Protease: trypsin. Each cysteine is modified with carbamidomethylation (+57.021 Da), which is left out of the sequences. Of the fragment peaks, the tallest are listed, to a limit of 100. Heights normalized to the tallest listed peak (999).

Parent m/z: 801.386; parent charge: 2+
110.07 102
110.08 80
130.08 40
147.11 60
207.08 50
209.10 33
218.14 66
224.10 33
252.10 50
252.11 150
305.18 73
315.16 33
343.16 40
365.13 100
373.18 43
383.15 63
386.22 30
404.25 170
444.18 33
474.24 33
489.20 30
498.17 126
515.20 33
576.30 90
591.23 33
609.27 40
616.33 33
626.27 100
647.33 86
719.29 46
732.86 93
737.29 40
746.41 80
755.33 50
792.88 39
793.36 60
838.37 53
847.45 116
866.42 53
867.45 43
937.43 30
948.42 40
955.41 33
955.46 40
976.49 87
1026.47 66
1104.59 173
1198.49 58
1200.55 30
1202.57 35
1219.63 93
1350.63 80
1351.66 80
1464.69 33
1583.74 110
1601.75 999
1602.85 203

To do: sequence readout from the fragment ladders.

Precursor m/z 801.386, charge 2+, neutral mass 1600.757 Da.

Here is the y series, read from the C-terminus and starting from water plus a proton (19.018):
y1 147.11: +128.09 = K
y2 218.14: +71.03 = A
y3 305.18: +87.04 = S
y4 404.25: +99.07 = V
y6 576.30: +172.05 = a mass that would fit D + G
y7 647.33: +71.03 = A
y8 746.41: +99.08 = V
y9 847.45: +101.04 = T
y10 976.49: +129.04 = E
y11 1104.59: +128.10 = K
y12 1219.63: +115.04 = D
Last y -> MH+ (whole peptide): 382.13 = an unassigned stretch

b ladder (N-terminus first), start = proton (1.007):
b2 252.11: +251.10 = a mass that would fit H + N
b3 383.15: +131.04 = M
b4 498.17: +115.02 = D
b5 626.27: +128.10 = K
b(n) 1026.47: +400.20 = an unassigned stretch

Together the steps give [251.10 Da]MDKETVA[172.05 Da]VSAK, with each open stretch written as its mass.

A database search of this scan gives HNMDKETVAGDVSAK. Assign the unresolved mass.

HN weighs 251.102, for the gap of 251.10.
GD weighs 172.048, for the gap of 172.05.
The peptide's calculated mass is 1600.752 Da.

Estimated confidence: good
Annotated peaks: {"110.07": "H immonium", "130.08": "y1-NH3", "147.11": "y1", "218.14": "y2", "252.11": "b2", "305.18": "y3", "315.16": "y7-H2O²⁺", "343.16": "int. VAGD", "365.13": "b3-H2O", "383.15": "b3", "404.25": "y4", "498.17": "b4", "576.30": "y6", "591.23": "b11-NH3²⁺", "626.27": "b5", "647.33": "y7", "732.86": "y14²⁺", "737.29": "b6-H2O", "746.41": "y8", "755.33": "b6", "792.88": "precursor-NH3²⁺", "838.37": "b7-H2O", "847.45": "y9", "937.43": "b8-H2O", "955.41": "b8", "976.49": "y10", "1026.47": "b9", "1104.59": "y11", "1198.49": "b11", "1202.57": "y12-NH3", "1219.63": "y12", "1350.63": "y13", "1464.69": "y14", "1601.75": "precursor"}